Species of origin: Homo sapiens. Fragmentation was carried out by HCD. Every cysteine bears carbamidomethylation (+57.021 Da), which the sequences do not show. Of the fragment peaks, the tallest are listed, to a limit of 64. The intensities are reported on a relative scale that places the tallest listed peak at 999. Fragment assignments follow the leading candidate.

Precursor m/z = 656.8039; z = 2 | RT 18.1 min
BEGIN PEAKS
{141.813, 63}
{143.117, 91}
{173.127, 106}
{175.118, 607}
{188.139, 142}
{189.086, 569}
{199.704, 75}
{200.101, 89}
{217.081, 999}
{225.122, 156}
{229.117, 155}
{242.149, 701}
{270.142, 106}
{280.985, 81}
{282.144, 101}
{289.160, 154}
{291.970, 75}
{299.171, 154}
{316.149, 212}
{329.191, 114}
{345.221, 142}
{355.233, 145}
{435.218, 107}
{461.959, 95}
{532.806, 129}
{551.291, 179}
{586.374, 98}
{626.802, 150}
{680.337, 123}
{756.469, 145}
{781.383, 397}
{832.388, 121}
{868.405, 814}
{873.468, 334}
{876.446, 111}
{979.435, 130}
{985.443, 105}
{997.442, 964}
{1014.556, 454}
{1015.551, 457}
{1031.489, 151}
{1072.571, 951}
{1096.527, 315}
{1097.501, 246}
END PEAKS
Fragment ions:
m/z 175.118: y1 +R
m/z 289.160: y2 +N
m/z 551.291: y4 +YV
m/z 680.337: y5 +E
m/z 781.383: y6 +T
m/z 868.405: y7 +S
m/z 997.442: y8 +E
m/z 1096.527: y9 +V
m/z 217.081: b2 +SE
m/z 316.149: b3 +V
m/z 979.435: y8-H2O
m/z 189.086: a2
m/z 229.117: int EV
Match: SEVESTEYVNR
ID confidence: 0.99
Mods: none
Chemical formula: C54H85N15O23
Calculated mass: 1311.5943 Da
Intensity explained: 48%
Protein: Caprin-1 (CAPRIN1, Q14444)
Position in protein: 287-297
Taxon: Homo sapiens
Residues whose order the peaks leave open: S1-E2, Y8-V9